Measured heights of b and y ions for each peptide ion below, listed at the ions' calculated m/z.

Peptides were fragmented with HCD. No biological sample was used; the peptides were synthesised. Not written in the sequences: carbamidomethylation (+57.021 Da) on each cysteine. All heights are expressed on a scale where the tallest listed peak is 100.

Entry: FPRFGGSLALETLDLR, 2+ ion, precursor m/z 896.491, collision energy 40
175.1190:21 y1; 245.1284:2 b2
288.2030:100 y2; 401.2296:5 b3
403.2299:2 y3; 467.2507:2 b9^2
617.3617:5 y5; 746.4043:2 y6
749.3729:2 b7; 774.4307:2 y14^2
822.9570:2 y15^2; 859.4883:2 y7
862.4570:2 b8; 930.5255:3 y8
933.4941:7 b9; 1043.6095:2 y9
1046.5781:3 b10; 1130.6416:1 y10
1175.6207:4 b11; 1187.6631:2 y11
1244.6844:5 y12; 1391.7529:7 y13
1504.7794:18 b14

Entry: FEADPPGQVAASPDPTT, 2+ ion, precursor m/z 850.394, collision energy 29
221.1132:6 y2; 277.1183:39 b2
318.1660:100 y3; 433.1929:5 y4
463.1823:22 b4; 530.2457:64 y5
617.2777:51 y6; 688.3148:15 y7
759.3519:31 y8; 842.3679:38 b8
858.4203:9 y9; 941.4363:43 b9
1012.4734:21 b10; 1083.5105:35 b11
1170.5426:37 b12; 1237.6060:47 y13

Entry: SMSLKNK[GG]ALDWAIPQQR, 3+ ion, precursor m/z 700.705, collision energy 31
175.1190:4 y1; 219.0798:10 b2
264.6481:11 y4^2; 303.1775:2 y2
306.1118:8 b3; 321.1901:2 y5^2
419.1959:1 b4; 431.2361:2 y3
528.2889:100 y4; 601.8135:4 b10^2
641.3729:27 y5; 661.3338:3 b6
694.8532:4 b11^2; 712.4100:32 y6
730.3718:8 b12^2; 786.9138:2 b13^2
841.4603:2 y13^2; 898.0023:1 y14^2
898.4894:20 y7; 903.4717:2 b7
941.5183:6 y15^2; 974.5088:5 b8
1013.5163:18 y8; 1087.5929:3 b9
1126.6003:6 y9; 1197.6375:2 y10
1202.6198:4 b10

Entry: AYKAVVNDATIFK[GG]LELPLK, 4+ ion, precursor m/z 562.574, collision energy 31
147.1128:27 y1; 179.1284:2 y3^2
235.1077:15 b2; 260.1969:12 y2
316.6920:3 b6^2; 356.7338:3 y6^2
357.2496:100 y3; 363.2027:8 b3
373.7134:4 b7^2; 431.2269:22 b8^2
434.2398:23 b4; 466.7455:2 b9^2
470.3337:49 y4; 477.8028:22 y7^2
517.2693:5 b10^2; 533.3082:83 b5
551.3370:80 y8^2; 599.3763:54 y5
607.8790:18 y9^2; 632.3766:39 b6
647.3455:4 b12^2; 658.4028:21 y10^2
671.7296:3 y17^3; 693.9214:13 y11^2
712.4603:76 y6; 751.4349:15 y12^2
808.4564:10 y13^2; 861.4465:26 b8
932.4836:5 b9; 954.5983:33 y7
1033.5312:6 b10; 1101.6666:47 y8
1146.6154:5 b11; 1214.7507:7 y9
1315.7983:3 y10

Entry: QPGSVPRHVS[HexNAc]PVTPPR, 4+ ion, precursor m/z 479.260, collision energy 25
175.1190:3 y1; 185.1159:2 y3^2
226.1186:2 b2; 235.6397:2 y4^2
272.1717:3 y2; 333.7003:86 y6^2
369.2245:47 y3; 470.2722:67 y4
478.7560:26 y7^2; 479.7645:14 b9^2
528.2902:13 y8^2; 569.3406:19 y5
666.3933:100 y6